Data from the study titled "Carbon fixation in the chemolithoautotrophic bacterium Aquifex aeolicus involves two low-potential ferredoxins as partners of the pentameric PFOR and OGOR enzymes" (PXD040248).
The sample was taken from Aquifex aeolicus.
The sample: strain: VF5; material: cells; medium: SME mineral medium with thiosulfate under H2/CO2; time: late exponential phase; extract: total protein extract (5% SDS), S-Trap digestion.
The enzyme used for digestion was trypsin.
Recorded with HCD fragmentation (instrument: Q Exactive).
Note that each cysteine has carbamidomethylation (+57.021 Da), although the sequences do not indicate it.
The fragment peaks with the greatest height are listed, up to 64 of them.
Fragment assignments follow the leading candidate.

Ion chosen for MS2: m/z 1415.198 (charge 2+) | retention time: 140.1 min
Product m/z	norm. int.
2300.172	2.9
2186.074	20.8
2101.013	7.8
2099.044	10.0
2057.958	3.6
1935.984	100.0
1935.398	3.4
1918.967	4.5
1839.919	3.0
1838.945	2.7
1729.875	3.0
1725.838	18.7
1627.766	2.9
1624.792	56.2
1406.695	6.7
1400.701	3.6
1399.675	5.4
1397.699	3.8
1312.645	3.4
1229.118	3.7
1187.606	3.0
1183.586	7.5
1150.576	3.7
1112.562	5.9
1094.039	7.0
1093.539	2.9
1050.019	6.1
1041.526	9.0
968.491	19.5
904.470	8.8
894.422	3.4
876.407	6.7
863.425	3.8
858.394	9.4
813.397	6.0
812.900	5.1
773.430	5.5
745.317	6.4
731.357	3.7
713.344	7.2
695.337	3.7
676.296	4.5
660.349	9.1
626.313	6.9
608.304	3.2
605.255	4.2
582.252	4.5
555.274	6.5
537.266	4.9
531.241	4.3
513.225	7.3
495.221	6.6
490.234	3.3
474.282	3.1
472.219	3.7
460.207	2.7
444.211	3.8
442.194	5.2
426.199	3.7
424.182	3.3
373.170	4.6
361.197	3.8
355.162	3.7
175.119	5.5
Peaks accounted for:
- 175.119: y1
- 355.162: b4-18
- 361.197: y2
- 373.170: b4
- 426.199: b5-18
- 442.194: int PQSE
- 444.211: b5
- 474.282: y3
- 513.225: b6-18
- 531.241: b6
- 626.313: b7-18
- 660.349: y5
- 713.344: b8-18
- 731.357: b8
- 773.430: y6
- 812.900: y14^2
- 813.397: y14^2 13C
- 863.425: y15^2
- 876.407: b9-18
- 894.422: b9
- 904.470: y7
- 968.491: y17^2
- 1041.526: y8
- 1050.019: y18^2
- 1093.539: y19^2
- 1094.039: y19^2 13C
- 1112.562: y9
- 1187.606: b12-18
- 1229.118: y22^2
- 1312.645: y11
- 1399.675: y12
- 1406.695: prec-17^2
- 1624.792: y14
- 1725.838: y15
- 1838.945: y16
- 1918.967: y17-17
- 1935.984: y17
- 2099.044: y18
- 2186.074: y19
Proposed sequence: ASVDASISYPITPQSEAAHMLGELWR
Conf.: 99%
PTMs: none; Monoisotopic mass: 2828.3803 Da; Intensity explained: 78%; Backbone bonds with an ion: 19 of 25; Stretches of unproven order: A1-D4, P13-Q14, E16-A17, G22-E23